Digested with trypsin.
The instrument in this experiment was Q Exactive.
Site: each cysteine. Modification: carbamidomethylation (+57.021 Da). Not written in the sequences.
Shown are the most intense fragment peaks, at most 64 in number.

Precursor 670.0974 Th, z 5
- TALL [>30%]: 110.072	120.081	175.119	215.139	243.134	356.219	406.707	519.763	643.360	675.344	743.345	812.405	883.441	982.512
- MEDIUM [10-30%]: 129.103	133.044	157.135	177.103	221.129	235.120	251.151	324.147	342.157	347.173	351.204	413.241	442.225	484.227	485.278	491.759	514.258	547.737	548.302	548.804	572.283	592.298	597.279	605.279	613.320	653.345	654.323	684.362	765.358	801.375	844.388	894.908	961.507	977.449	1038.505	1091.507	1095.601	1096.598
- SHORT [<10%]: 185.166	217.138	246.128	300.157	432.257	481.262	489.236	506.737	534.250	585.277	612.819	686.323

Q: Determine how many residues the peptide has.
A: 31 residues in total.

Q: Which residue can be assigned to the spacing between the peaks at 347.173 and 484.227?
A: The distance between the peaks is 137.054, which fits the residue mass of histidine (H), 137.059.

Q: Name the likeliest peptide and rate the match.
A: GFHIHTFGDNTNGCTSAGPHFNPHGTTHGDR [99%]

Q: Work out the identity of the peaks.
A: {"immonium H": 110.072, "immonium F": 120.081, "immonium C(cam)": 133.044, "y_1": 175.119, "a_2": 177.103, "b_3-H2O": 324.147, "b_3": 342.157, "y_3": 347.173, "y_4": 484.227, "y_9^2": 489.236, "b_9^2": 506.737, "y_15^3": 534.250, "y_5": 585.277, "b_5": 592.298, "b_11-H2O^2": 605.279, "b_6-H2O": 675.344, "y_6": 686.323, "y_7": 743.345, "y_14^2": 765.358, "y_16^2": 844.388, "y_17^2": 894.908, "y_9": 977.449, "y_10": 1091.507}

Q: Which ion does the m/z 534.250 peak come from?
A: Peak m/z 534.250 -> y_15^3: the last 15 residues (AGPHFNPHGTTHGDR), charge 3+.

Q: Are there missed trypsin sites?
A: Count: 0.

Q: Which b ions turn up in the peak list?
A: b3, b5 and b9.